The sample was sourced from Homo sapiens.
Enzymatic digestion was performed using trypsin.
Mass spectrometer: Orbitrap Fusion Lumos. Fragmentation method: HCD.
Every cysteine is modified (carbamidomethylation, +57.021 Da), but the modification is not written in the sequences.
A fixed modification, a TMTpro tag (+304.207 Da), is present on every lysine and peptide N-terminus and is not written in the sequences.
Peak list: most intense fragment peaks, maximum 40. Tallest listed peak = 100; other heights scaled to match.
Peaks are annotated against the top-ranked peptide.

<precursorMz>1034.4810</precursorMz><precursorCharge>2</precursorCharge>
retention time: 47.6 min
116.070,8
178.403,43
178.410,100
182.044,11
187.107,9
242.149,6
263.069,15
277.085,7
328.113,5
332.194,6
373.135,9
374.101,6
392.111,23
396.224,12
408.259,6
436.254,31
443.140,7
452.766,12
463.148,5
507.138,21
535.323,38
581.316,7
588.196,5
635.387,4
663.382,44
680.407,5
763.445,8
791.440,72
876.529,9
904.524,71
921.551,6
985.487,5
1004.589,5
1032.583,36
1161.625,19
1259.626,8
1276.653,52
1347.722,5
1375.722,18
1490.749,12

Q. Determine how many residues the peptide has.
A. A total of 15 residues.

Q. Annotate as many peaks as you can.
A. 116.070 y1 | 187.107 y2 | 436.254 b1 | 535.323 b2 | 663.382 b3 | 791.440 b4 | 904.524 b5 | 1032.583 b6 | 1161.625 b7 | 1276.653 b8 | 1375.722 b9 | 1490.749 b10 | 1259.626 b8-NH3 | 408.259 a1 | 635.387 a3 | 763.445 a4 | 876.529 a5 | 1004.589 a6 | 1347.722 a9 | 242.149 int QL | 263.069 int DM(ox) | 277.085 int M(ox)E | 373.135 int QED | 374.101 int DM(ox)E-H2O | 392.111 int DM(ox)E | 463.148 int M(ox)EDA | 507.138 int DM(ox)ED

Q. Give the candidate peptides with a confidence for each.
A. MVQQLQEDVDM(ox)EDAP
Match confidence: very high
Could also be: none in contention

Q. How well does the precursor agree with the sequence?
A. With a calculated m/z of 1034.4803, the error comes to +0.6 ppm.

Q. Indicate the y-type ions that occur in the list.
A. y1 and y2.